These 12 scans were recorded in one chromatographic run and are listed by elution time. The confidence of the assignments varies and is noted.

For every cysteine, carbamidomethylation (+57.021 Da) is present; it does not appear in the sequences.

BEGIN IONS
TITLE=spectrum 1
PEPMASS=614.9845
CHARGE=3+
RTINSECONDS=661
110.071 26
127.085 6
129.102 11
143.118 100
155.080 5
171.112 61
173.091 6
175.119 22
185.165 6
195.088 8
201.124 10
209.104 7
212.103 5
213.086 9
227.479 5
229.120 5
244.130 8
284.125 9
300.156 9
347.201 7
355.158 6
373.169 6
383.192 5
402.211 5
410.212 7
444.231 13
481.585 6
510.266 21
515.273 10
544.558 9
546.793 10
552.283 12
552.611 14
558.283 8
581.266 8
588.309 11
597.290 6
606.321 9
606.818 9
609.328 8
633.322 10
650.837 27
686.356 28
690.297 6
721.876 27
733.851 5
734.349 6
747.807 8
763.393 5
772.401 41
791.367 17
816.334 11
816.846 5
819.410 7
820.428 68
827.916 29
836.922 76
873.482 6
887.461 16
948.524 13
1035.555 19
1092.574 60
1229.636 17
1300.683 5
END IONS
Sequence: AVETAAAHGSKPNVYATR
P(correct): 99%
Peak labels: 143.118 [a2] | 836.922 [y16^2+] | 820.428 [y7] | 171.112 [b2] | 1092.574 [y10] | 772.401 [y15^2+] | 827.916 [y16-18^2+] | 686.356 [y13^2+] | 650.837 [y12^2+] | 721.876 [y14^2+] | 110.071 [imm(H)] | 175.119 [y1] | 510.266 [y4] | 1035.555 [y9] | 1229.636 [y11] | 948.524 [y8] | 515.273 [y15^3+] | 546.793 [y10^2+] | 300.156 [b3] | 606.818 [y11-18^2+ isotope] | 606.321 [y11-18^2+] | 558.283 [y16^3+] | 195.088 [int HG] | 609.328 [y5] | 244.130 [int TAA] | 209.104 [int AH] | 347.201 [y3] | 410.212 [int HGSK] | 173.091 [int TA] | 373.169 [int ETAA] | 1300.683 [y12] | 155.080 [int TA-18] | 383.192 [b4-18] | 212.103 [int PN] | 763.393 [y15-18^2+]

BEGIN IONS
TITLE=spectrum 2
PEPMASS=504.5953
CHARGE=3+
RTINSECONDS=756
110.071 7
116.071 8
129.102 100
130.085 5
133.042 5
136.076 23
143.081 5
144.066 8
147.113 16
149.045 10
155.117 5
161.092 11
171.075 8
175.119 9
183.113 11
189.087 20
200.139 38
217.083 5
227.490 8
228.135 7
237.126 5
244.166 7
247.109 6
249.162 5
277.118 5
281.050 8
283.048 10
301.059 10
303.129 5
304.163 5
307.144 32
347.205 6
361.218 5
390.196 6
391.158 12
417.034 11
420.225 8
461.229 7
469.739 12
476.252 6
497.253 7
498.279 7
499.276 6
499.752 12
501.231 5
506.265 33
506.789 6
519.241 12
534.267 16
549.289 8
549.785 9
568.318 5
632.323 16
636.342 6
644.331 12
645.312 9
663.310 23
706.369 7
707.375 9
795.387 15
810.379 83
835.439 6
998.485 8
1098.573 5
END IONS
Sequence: STNIVYQAHHVSR
P(correct): 90%
Peak labels: 136.076 [imm(Y)] | 189.087 [b2] | 161.092 [a2] | 175.119 [y1] | 171.075 [b2-18] | 498.279 [y4] | 110.071 [imm(H)] | 706.369 [y6] | 361.218 [y3] | 303.129 [b3]
Probably mixed in: AKFENLCK, 2+, precursor 505.26. Ions: 147.113 [y1] | 200.139 [b2] | 307.144 [y2] | 347.205 [b3] | 420.225 [y3] | 476.252 [b4] | 534.267 [y4] | 663.310 [y5] | 810.379 [y6]

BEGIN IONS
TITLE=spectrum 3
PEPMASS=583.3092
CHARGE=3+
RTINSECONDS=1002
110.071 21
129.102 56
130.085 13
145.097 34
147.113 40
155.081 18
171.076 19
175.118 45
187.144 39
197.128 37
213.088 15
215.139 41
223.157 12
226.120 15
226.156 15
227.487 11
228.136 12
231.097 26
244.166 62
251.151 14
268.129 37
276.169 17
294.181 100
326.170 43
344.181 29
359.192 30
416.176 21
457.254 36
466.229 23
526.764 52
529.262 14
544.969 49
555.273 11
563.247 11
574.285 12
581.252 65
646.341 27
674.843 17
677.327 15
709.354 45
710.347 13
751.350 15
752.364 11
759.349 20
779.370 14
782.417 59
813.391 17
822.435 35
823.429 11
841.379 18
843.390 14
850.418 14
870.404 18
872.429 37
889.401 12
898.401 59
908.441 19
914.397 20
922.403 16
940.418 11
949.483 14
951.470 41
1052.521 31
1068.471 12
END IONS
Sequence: DRDRPQVVPVEGPQR
P(correct): 90%
Peak labels: 782.417 [y7] | 544.969 [y14^3+] | 175.118 [y1] | 457.254 [y4] | 646.341 [b11^2+] | 674.843 [b12^2+] | 751.350 [b6-17] | 850.418 [b7-17] | 949.483 [b8-17]

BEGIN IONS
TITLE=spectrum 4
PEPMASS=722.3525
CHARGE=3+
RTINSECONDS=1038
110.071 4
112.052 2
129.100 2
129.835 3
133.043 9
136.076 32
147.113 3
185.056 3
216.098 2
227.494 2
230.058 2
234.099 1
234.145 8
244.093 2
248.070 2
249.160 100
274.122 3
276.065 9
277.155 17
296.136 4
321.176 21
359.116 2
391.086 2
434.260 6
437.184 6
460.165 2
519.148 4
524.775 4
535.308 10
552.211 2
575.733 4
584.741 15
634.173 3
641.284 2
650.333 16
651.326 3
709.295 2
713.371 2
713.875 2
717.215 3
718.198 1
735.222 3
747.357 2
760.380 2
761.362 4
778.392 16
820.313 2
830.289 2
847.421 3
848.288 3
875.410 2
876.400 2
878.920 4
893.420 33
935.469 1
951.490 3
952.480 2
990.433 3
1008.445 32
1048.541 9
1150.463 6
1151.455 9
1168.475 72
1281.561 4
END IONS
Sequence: GTHLGGASGQGGHPPGYTSLASR
P(correct): 60%
Peak labels: 136.076 [imm(Y)] | 650.333 [y13^2+] | 1048.541 [y10] | 296.136 [b3] | 878.920 [y19^2+] | 110.071 [imm(H)] | 524.775 [y10^2+] | 951.490 [y9] | 935.469 [y20^2+]

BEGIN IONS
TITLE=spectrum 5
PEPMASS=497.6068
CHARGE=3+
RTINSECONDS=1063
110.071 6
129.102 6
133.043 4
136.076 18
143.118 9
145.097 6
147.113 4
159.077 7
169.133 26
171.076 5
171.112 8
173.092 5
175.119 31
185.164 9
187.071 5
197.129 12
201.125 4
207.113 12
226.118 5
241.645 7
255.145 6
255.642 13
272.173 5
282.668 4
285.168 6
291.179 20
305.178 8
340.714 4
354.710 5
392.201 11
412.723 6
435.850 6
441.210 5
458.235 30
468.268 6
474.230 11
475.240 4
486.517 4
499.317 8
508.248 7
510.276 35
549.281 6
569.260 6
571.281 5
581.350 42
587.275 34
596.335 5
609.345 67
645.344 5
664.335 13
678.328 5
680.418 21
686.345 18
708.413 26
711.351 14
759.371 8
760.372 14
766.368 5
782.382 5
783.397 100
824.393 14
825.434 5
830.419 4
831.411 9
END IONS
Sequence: AGRPQVVPVEGPER
P(correct): 98%
Peak labels: 783.397 [y7] | 609.345 [b6] | 581.350 [a6] | 510.276 [b5] | 587.275 [y5] | 175.119 [y1] | 458.235 [y4] | 169.133 [int VP-28] | 708.413 [b7] | 680.418 [a7] | 686.345 [y6] | 255.642 [b5^2+] | 197.129 [int VP] | 392.201 [y7^2+] | 305.178 [b6^2+] | 159.077 [int EG-28] | 285.168 [b3] | 569.260 [y5-18] | 766.368 [y7-17] | 226.118 [int PQ] | 441.210 [y4-17] | 187.071 [int EG] | 354.710 [b7^2+]

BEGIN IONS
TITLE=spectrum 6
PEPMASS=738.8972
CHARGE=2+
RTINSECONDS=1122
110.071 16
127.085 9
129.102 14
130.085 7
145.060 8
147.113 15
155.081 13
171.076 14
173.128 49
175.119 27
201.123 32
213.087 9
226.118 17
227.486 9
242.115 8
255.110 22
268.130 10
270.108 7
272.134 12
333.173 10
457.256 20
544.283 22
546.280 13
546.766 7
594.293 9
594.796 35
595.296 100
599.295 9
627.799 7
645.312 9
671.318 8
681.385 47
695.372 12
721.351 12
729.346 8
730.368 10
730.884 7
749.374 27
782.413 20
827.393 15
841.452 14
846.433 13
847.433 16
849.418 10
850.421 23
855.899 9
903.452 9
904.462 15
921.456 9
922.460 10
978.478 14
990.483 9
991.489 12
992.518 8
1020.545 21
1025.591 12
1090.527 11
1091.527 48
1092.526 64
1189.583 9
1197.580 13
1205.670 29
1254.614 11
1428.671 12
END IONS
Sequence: DRPQVVPVEGPQR
P(correct): 90%
Peak labels: 681.385 [y12^2+] | 1205.670 [y11] | 175.119 [y1] | 255.110 [b2-17] | 1020.545 [b9] | 457.256 [y4] | 782.413 [y7] | 272.134 [b2]

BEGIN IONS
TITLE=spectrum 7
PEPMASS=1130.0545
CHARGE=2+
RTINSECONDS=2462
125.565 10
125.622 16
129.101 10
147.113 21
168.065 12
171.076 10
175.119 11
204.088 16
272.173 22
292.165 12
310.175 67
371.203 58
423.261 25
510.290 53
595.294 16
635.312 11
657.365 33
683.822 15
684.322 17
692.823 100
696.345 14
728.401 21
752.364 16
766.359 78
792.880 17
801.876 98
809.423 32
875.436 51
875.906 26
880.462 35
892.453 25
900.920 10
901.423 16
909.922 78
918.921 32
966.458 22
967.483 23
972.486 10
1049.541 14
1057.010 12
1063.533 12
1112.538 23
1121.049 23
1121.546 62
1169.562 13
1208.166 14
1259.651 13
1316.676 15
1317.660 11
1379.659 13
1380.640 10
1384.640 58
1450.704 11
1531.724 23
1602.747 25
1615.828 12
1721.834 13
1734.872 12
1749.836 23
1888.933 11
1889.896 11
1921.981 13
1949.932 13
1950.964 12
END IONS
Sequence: RVDSHTLASSNTDFAFSLYK
P(correct): 99%
Peak labels: 692.823 [b13^2+] | 801.876 [b15^2+] | 766.359 [b14^2+] | 909.922 [b17-18^2+] | 310.175 [y2] | 1121.546 [parent-17^2+] | 371.203 [b3] | 1384.640 [b13] | 510.290 [y4] | 880.462 [b8] | 657.365 [y5] | 918.921 [b17^2+] | 809.423 [b7] | 423.261 [y3] | 1602.747 [b15] | 1749.836 [b16] | 1531.724 [b14] | 967.483 [b9] | 1121.049 [parent-18^2+] | 966.458 [b18-18^2+] | 728.401 [y6] | 147.113 [y1] | 792.880 [b15-18^2+] | 684.322 [b13-17^2+] | 595.294 [b5] | 683.822 [b13-18^2+] | 696.345 [b6] | 1379.659 [y12] | 1949.932 [b18] | 1057.010 [b19^2+] | 292.165 [y2-18] | 1450.704 [y13] | 635.312 [b12^2+] | 1888.933 [y17] | 972.486 [y8-18] | 129.101 [y1-18]

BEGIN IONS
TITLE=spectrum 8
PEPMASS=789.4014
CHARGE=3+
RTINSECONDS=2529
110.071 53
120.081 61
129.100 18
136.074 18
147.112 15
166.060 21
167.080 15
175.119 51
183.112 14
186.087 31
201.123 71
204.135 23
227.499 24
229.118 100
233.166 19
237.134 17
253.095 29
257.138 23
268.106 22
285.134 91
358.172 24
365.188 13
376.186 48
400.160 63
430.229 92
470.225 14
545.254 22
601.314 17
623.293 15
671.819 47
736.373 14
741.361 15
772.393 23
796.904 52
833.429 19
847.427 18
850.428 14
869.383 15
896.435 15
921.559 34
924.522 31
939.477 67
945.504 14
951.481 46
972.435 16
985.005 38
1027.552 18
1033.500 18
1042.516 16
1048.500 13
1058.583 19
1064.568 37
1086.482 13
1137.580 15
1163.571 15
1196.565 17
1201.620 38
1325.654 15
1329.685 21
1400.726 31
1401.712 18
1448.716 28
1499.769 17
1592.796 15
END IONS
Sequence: EVFLPSTPGLGMHVEVKDPEGK
P(correct): 99%
Peak labels: 229.118 [b2] | 430.229 [y4] | 201.123 [a2] | 939.477 [y18^2+] | 120.081 [imm(F)] | 110.071 [imm(H)] | 796.904 [y15^2+] | 376.186 [b3] | 358.172 [b3-18] | 204.135 [y2] | 545.254 [y5] | 847.427 [b16^2+] | 129.100 [y1-18] | 147.112 [y1] | 1592.796 [y15] | 1137.580 [y10] | 1325.654 [y12] | 470.225 [int KDPE]

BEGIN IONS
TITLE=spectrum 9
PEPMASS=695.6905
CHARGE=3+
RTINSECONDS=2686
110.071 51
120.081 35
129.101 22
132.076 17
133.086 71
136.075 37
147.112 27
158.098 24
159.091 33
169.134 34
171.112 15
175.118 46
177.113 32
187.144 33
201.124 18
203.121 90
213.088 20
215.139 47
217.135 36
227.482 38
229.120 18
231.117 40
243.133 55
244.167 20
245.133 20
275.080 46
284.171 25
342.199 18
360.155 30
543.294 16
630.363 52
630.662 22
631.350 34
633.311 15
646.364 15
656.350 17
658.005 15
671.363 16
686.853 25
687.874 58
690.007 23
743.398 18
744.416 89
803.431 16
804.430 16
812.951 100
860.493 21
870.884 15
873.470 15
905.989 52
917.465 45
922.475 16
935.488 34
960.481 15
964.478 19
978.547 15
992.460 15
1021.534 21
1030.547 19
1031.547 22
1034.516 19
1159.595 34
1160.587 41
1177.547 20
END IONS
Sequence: NCWHLDAATRPSFLQLR
P(correct): 90%
Peak labels: 812.951 [y14^2+] | 744.416 [y13^2+] | 687.874 [y12^2+] | 630.363 [y11^2+] | 905.989 [y15^2+] | 110.071 [imm(H)] | 275.080 [b2] | 175.118 [y1] | 120.081 [imm(F)] | 159.091 [imm(W)] | 690.007 [parent-17^3+] | 860.493 [y7] | 804.430 [y14-17^2+]

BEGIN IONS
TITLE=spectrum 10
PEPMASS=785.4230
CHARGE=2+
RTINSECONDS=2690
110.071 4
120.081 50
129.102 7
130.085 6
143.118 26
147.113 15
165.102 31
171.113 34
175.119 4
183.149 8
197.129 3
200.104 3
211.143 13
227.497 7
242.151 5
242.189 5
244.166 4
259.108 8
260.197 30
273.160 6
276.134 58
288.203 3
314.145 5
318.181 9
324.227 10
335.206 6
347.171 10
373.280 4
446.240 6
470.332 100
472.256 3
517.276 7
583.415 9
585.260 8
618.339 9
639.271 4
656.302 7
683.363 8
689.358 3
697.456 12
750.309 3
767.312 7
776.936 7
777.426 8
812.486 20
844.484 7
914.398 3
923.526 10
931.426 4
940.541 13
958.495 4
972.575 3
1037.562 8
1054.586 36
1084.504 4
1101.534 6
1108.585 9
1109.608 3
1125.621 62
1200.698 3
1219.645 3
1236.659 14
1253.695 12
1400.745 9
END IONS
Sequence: LPFSAMGVSSVIHPK
P(correct): 90%
Peak labels: 1125.621 [y11] | 120.081 [imm(F)] | 1054.586 [y10] | 147.113 [y1] | 211.143 [b2] | 923.526 [y9] | 1108.585 [y11-17] | 183.149 [a2] | 1037.562 [y10-17] | 129.102 [y1-18] | 130.085 [y1-17] | 110.071 [imm(H)] | 244.166 [y2]

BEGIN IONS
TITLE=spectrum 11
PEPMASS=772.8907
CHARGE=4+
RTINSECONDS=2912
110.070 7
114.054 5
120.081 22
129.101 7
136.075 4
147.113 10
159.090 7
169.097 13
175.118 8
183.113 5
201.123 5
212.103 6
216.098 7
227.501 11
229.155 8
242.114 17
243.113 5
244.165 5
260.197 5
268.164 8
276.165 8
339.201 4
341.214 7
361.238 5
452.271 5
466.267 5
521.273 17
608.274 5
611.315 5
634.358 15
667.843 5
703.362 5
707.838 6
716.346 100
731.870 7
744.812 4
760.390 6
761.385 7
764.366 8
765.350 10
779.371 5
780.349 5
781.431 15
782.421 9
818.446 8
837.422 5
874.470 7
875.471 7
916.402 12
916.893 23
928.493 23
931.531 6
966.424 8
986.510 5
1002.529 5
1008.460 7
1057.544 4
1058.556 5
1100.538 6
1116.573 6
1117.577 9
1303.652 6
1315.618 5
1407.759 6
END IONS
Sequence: LKHEGPGVLSMANAGPNTNGSQFFICTIK
P(correct): 90%
Peak labels: 928.493 [y7] | 120.081 [imm(F)] | 521.273 [y4] | 781.431 [y6] | 634.358 [y5] | 147.113 [y1] | 818.446 [b8] | 129.101 [y1-18] | 731.870 [b15^2+] | 110.070 [imm(H)] | 212.103 [int GPG] | 931.531 [b9] | 667.843 [b13^2+] | 466.267 [b9^2+] | 361.238 [y3] | 703.362 [b14^2+] | 260.197 [y2] | 837.422 [b17^2+]

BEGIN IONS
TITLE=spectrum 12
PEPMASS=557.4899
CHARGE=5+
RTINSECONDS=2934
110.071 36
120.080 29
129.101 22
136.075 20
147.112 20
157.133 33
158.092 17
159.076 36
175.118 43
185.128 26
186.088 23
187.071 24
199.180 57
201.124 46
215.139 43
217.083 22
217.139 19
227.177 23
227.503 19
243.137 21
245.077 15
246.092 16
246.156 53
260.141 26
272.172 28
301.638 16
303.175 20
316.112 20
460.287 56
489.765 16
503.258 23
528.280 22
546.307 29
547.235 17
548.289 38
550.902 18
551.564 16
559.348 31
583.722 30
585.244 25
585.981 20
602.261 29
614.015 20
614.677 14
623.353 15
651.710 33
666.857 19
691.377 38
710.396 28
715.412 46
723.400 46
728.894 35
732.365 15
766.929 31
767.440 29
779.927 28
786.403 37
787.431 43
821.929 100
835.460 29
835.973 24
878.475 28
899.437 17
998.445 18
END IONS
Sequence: DEQGGCAILAVHLNTLLGERPVQHR
P(correct): 90%
Peak labels: 175.118 [y1] | 110.071 [imm(H)] | 651.710 [y17^3+] | 835.460 [y14^2+] | 546.307 [y9^2+] | 710.396 [y12^2+] | 217.083 [a2] | 614.015 [y16^3+] | 158.092 [y1-17] | 489.765 [y8^2+] | 245.077 [b2]

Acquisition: The sample originates from Bos taurus. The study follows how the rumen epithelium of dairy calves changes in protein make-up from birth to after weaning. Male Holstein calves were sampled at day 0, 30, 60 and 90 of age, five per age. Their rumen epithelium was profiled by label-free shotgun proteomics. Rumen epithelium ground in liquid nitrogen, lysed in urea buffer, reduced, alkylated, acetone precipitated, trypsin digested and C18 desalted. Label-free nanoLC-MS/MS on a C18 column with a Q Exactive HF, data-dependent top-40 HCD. Sample conditions: strain: Holstein; material: rumen epithelium. The digest was prepared with trypsin. The instrument in this experiment was Q Exactive HF; ions were fragmented by HCD.